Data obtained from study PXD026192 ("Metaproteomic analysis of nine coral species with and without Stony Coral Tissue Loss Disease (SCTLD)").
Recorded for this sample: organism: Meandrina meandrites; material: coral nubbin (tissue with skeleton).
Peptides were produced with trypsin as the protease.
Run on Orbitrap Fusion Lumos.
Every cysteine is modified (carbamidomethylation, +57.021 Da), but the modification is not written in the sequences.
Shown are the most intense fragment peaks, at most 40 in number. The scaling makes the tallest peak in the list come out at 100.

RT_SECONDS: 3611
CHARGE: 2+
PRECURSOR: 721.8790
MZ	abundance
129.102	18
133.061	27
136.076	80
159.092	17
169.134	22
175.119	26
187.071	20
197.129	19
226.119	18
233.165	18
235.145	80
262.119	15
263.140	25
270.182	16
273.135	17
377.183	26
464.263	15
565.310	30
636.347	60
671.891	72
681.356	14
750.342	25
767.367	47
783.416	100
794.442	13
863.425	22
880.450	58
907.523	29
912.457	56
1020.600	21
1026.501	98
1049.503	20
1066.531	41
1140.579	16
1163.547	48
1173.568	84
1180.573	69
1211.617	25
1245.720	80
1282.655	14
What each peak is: 175.12 -> y1, 464.26 -> y4, 565.31 -> y5, 636.35 -> y6, 783.42 -> y7, 912.46 -> y8, 1026.50 -> y9, 1173.57 -> y10, 270.18 -> b3, 129.10 -> a2
Best match: VGIFNEFATAAFR
Match probability: 99%
Error: +5.6 ppm | Explained intensity: 34% | Cleavages seen: 8 of 12 | Neutral mass: 1441.743 Da